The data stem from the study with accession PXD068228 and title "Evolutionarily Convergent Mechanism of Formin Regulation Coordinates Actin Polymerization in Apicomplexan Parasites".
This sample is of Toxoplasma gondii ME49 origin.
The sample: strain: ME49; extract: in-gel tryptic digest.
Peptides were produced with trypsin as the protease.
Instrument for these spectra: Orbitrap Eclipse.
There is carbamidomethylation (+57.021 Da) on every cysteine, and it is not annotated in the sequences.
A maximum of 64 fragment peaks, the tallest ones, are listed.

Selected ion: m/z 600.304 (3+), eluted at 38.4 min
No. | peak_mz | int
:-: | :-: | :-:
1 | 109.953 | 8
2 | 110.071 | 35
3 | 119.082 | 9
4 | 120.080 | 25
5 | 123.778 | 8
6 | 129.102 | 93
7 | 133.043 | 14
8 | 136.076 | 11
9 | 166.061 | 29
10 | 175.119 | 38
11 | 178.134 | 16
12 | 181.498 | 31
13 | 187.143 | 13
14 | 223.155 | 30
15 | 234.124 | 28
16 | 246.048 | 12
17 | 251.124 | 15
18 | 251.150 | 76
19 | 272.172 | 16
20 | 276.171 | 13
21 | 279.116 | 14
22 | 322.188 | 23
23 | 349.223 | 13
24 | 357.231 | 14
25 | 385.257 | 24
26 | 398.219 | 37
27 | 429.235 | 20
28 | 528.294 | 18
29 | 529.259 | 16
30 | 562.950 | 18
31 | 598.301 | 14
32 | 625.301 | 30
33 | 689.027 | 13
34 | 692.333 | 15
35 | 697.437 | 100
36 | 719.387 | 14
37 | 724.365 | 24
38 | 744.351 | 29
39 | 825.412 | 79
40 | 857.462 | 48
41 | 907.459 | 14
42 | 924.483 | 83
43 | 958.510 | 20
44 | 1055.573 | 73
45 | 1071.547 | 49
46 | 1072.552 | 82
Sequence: LHFMSQPTCPSKPLR
How sure: probable, 90%
Formula: C79H127N23O21S2
Theoretical neutral mass: 1797.9018 Da
Bond coverage: 9 of 14
Order not shown by the fragments: L1-H2, S5-Q6, P10-K12, P13-L14
Assignments: 697.44 y6, 251.15 b2, 1055.57 y9, 857.46 y7, 175.12 y1, 398.22 b3, 110.07 immonium H, 223.16 a2, 744.35 b6, 120.08 immonium F, 385.26 y3, 429.24 y7^2, 958.51 y8, 528.29 y9^2, 529.26 b4, 279.12 internal FM, 133.04 immonium C(cam), 349.22 y6^2
Likely interfering peptide: KFVTVSSEFR/2 at m/z 600.33, with 276.17 b2, 322.19 y2, 724.37 y6, 825.41 y7, 924.48 y8, 1071.55 y9